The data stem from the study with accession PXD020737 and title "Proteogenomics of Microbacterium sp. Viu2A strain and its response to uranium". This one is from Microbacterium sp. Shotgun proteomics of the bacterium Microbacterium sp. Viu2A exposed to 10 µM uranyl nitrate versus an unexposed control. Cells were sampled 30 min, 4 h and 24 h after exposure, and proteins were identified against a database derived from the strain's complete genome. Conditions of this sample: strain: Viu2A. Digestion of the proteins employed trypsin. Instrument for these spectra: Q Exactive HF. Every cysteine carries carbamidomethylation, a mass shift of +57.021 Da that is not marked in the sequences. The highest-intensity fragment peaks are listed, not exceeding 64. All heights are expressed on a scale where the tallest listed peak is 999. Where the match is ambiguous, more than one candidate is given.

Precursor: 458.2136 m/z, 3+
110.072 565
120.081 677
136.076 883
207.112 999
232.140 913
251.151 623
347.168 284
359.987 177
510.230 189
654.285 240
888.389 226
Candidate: SFLHYAGSYDGR - probable
Modifications: none
Calculated mass: 1371.6208 Da
Share of listed intensity explained: 97%
Cleavages seen: 5 of 11
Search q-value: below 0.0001
Neutral mass: 1371.619 Da
Annotation:
110.072 565 Imm-H
120.081 677 Imm-F
136.076 883 Imm-Y
207.112 999 a2
232.140 913 y2
251.151 623 internal LH
347.168 284 y3
359.987 177 unassigned
510.230 189 y4
654.285 240 y6
888.389 226 y8